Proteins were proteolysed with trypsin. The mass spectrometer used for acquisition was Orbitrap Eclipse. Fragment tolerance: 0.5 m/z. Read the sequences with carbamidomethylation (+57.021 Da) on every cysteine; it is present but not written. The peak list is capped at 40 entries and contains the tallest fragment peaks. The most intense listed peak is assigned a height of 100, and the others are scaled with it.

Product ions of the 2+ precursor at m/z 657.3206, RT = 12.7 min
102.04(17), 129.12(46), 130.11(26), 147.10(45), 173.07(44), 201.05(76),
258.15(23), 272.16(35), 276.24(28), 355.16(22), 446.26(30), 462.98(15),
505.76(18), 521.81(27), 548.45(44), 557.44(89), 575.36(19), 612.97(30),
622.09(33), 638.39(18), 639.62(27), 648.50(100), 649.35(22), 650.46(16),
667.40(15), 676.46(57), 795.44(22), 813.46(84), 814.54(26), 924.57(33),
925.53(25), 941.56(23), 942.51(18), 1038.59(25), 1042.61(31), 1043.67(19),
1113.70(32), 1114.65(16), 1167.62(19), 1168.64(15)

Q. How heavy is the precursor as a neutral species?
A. 1312.627 Da, the result of (m/z minus 1.00728) times 2.

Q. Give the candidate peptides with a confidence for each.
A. AEATQHTEGLEK 0.99

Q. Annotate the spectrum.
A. y1+ +K at 147.10, y2+ +E at 276.24, y4+ +GL at 446.26, y5+ +E at 575.36, y6+ +T at 676.46, y7+ +H at 813.46, y8+ +Q at 941.56, y9+ +T at 1042.61, y9++ at 521.81, y10+ +A at 1113.70, y10++ at 557.44, y11++ +E at 622.09, b2+ +AE at 201.05, b3+ +A at 272.16, b6+ +TQH at 638.39, b10+ at 1038.59, b11+ +E at 1167.62, y1-H2O+ at 129.12, y2-H2O+ at 258.15, y7-H2O+ at 795.44, y8-NH3+ at 924.57, b4-H2O+ at 355.16, a2+ at 173.07, precursor-H2O++ at 648.50, y7+ M+1 at 814.54, y8+ M+1 at 942.51, y9+ M+1 at 1043.67, y10+ M+1 at 1114.65, b11+ M+1 at 1168.64

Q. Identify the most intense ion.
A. The ion at m/z 648.50 is precursor-H2O++, corresponding to the whole peptide after loss of water.